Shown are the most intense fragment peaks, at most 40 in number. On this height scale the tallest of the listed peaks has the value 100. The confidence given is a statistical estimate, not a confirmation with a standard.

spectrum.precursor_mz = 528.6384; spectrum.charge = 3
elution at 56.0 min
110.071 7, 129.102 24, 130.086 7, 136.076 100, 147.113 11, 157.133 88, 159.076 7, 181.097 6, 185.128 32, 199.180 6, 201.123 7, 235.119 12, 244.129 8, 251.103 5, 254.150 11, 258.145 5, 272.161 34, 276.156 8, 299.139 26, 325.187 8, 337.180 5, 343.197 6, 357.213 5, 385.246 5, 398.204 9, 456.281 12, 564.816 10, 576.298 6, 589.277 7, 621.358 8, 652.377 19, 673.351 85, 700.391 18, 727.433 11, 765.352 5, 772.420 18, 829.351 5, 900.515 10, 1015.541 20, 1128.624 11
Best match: ALSAIIDKVPSNVEK - 99%
Modified residues: none; Chemical formula: C70H122N18O23; Precursor mass error: +0.2 ppm; Measured neutral mass: 1582.893 Da
Matched peaks: 147.11 -> y1, 276.16 -> y2, 576.30 -> y5, 673.35 -> y6, 337.18 -> y6++, 772.42 -> y7, 900.52 -> y8, 1015.54 -> y9, 1128.62 -> y10, 564.82 -> y10++, 621.36 -> y11++, 700.39 -> y13++, 185.13 -> b2, 272.16 -> b3, 343.20 -> b4, 456.28 -> b5, 129.10 -> y1-H2O, 130.09 -> y1-NH3, 258.15 -> y2-H2O, 357.21 -> y3-H2O, 254.15 -> b3-H2O, 325.19 -> b4-H2O, 157.13 -> a2, 159.08 -> int(SA), 201.12 -> int(LS), 244.13 -> int(DK), 385.25 -> int(LSAI), 398.20 -> int(VPSN)

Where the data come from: For digestion, trypsin was used. Peptides were fragmented with HCD and the spectra were recorded on Orbitrap Exploris 480.